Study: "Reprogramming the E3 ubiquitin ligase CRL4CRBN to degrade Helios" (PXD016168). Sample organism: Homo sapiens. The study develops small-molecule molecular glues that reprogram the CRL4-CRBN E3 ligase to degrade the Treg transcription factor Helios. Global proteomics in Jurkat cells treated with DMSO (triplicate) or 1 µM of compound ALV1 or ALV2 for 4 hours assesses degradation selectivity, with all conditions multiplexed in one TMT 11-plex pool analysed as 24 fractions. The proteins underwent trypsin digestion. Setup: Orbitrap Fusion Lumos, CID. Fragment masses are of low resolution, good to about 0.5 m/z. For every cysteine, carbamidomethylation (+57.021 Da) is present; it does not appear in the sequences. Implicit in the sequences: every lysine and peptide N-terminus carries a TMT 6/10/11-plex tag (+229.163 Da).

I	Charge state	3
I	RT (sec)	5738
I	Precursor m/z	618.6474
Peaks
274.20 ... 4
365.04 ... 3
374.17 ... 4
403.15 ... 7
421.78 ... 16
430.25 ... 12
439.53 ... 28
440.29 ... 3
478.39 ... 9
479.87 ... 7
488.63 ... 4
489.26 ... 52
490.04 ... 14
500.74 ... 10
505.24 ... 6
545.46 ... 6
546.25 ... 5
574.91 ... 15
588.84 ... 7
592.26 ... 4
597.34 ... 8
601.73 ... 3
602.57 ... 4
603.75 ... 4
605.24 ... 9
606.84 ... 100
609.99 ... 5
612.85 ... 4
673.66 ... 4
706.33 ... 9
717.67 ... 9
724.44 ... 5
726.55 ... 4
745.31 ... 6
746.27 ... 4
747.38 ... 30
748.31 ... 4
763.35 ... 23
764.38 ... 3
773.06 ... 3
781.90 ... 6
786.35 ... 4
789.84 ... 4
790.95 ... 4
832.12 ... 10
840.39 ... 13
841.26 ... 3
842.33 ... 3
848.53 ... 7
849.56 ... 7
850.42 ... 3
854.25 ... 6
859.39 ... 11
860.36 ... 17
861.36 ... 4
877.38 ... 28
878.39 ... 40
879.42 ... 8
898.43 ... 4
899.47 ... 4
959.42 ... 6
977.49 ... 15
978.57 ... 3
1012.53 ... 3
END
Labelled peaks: 274.20 y2, 403.15 y3, 605.24 y5, 706.33 y6, 763.35 y7, 877.38 y8, 505.24 b2, 747.38 b4, 878.39 b5, 977.49 b6, 574.91 b8(2+), 840.39 b13(2+), 745.31 y7-H2O, 859.39 y8-H2O, 430.25 y8-H2O(2+), 860.36 b5-H2O or y8-NH3, 748.31 b4 13C, 764.38 y7 13C, 879.42 b5 13C, 978.57 b6 13C
Call: QFIEMVNGTDSEVR [confident]
Mods: only the fixed ones; Monoisotopic mass: 1852.9192 Da; Explained intensity: 39%; Bond coverage: 10 of 13; Protein match: Ran-binding protein 9 (RANBP9, Q96S59); Precursor neutral mass: 1852.920 Da; Residues whose order the peaks leave open: Q1-F2, I3-E4, D10-S11